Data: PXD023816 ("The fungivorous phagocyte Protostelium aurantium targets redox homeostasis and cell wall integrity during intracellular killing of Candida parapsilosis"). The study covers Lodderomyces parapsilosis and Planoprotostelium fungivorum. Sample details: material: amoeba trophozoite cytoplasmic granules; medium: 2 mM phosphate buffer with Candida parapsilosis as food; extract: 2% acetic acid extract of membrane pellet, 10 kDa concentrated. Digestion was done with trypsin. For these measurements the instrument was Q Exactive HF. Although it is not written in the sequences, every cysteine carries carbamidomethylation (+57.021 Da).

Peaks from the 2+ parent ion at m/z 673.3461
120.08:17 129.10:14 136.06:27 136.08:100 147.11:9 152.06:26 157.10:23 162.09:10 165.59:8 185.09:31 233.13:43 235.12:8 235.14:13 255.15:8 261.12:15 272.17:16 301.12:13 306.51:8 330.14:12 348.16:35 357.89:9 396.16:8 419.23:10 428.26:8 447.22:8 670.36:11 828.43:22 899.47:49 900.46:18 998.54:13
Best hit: SPYVAGTGANGVPR (99%)
Precursor error: -0.7 ppm | Explained intensity: 67% | Bond coverage: 7 of 13 | Organism: Planoprotostelium fungivorum
Labelled peaks: 272.17 = y2, 428.26 = y4, 670.36 = y7, 828.43 = y9, 899.47 = y10, 998.54 = y11, 185.09 = b2, 348.16 = b3, 447.22 = b4, 255.15 = y2-NH3, 330.14 = b3-H2O, 157.10 = a2, 233.13 = int. PY-CO, 261.12 = int. PY, 136.08 = Imm-Y